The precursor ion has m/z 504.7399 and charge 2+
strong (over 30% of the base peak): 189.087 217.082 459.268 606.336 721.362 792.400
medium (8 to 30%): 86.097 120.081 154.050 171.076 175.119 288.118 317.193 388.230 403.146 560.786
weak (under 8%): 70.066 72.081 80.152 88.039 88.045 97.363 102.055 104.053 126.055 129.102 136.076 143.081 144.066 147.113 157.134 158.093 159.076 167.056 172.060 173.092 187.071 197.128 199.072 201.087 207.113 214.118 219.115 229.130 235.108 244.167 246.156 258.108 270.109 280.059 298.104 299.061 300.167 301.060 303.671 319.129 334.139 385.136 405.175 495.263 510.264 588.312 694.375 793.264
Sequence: SEADFAAAAR (99%)
Modifications: none
Formula: C42H65N13O16
Calculated mass: 1007.4672 Da
Matched intensity: 80%
Bond coverage: 8 of 9
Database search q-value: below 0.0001
Organism: Paracoccus denitrificans
Measured neutral mass: 1007.465 Da
Residues whose order the peaks leave open: S1-E2
Peaks accounted for: 217.08: b2, 189.09: a2, 792.40: y8, 459.27: y5, 721.36: y7, 606.34: y6, 388.23: y4, 120.08: immonium F, 175.12: y1, 288.12: b3, 317.19: y3, 403.15: b4, 187.07: int AD, 334.14: int ADF, 246.16: y2, 102.06: immonium E, 385.14: b4-H2O, 159.08: int AD-CO, 158.09: y1-NH3, 270.11: b3-H2O, 199.07: b2-H2O, 229.13: y2-NH3, 88.04: immonium D, 201.09: int EA, 219.12: int FA, 300.17: y3-NH3, 303.67: y6++, 143.08: int AA, 405.18: int ADFA, 173.09: int EA-CO, 214.12: int AAA

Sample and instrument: Organism: Paracoccus denitrificans SD1. Proteolysis was carried out with trypsin. Fragmentation by HCD; spectra measured on Orbitrap Exploris 480.